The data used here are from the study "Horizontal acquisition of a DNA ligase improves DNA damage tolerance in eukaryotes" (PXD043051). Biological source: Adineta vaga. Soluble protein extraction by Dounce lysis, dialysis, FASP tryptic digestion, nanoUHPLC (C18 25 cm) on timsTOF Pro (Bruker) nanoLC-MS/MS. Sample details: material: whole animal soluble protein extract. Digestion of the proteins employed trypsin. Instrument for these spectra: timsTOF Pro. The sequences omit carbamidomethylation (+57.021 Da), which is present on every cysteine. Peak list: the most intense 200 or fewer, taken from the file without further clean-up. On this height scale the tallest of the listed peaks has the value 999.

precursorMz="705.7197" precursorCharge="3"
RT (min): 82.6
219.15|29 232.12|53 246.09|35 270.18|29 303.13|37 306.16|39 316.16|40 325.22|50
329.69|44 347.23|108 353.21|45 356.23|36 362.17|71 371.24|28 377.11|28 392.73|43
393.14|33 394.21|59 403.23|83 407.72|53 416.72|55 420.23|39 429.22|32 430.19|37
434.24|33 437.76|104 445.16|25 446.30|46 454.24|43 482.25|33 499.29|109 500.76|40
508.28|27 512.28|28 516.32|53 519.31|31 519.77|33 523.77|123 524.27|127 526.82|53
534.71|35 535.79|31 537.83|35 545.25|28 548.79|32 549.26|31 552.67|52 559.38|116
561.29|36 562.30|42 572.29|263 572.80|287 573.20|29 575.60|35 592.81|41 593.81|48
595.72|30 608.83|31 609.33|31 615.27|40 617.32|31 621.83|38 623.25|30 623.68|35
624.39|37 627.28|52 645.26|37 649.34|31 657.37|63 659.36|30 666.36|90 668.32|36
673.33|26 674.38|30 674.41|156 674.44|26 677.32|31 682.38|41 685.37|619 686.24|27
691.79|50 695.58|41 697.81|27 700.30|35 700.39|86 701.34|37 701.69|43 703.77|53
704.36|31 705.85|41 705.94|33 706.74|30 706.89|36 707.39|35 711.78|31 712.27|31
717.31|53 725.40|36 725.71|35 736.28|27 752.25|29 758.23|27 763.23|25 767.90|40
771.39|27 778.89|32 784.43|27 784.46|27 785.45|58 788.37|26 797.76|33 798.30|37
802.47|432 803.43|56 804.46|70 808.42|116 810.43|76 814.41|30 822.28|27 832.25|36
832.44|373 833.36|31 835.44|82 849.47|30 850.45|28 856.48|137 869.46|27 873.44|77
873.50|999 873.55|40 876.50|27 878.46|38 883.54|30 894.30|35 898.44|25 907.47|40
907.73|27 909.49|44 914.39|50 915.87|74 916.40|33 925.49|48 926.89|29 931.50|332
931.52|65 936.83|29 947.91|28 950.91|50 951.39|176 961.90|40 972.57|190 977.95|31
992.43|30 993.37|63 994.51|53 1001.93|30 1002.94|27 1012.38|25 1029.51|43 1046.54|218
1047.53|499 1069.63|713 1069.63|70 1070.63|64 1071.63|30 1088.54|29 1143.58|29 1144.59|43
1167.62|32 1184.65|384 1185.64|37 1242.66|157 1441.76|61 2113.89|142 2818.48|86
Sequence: KLEQWFVDPVAQEVISVK
ID confidence: 99%
Mods: none | Mass error: -1.9 ppm | Cleavages seen: 10 of 17 | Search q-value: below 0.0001
Interpreted peaks:
m/z 353.21: b3-H2O
m/z 362.17: internal FVD
m/z 392.73: y7-H2O++
m/z 407.72: b6-H2O++
m/z 416.72: b6++
m/z 446.30: y4
m/z 499.29: b4
m/z 523.77: b8++
m/z 524.27: b8++ M+1
m/z 561.29: internal QWFV
m/z 572.29: b9++
m/z 572.80: b9++ M+1
m/z 621.83: b10++
m/z 657.37: a5
m/z 674.41: y6
m/z 685.37: b5
m/z 784.46: y7-H2O
m/z 802.47: y7
m/z 832.44: b6
m/z 835.44: b14++
m/z 856.48: y8-NH3
m/z 873.50: y8
m/z 931.50: b7
m/z 972.57: y9
m/z 1029.51: b8-NH3
m/z 1046.54: b8
m/z 1069.63: y10
m/z 1070.63: y10 M+1
m/z 1143.58: b9
m/z 1167.62: y11-NH3
m/z 1184.65: y11
m/z 1242.66: b10
m/z 1441.76: b12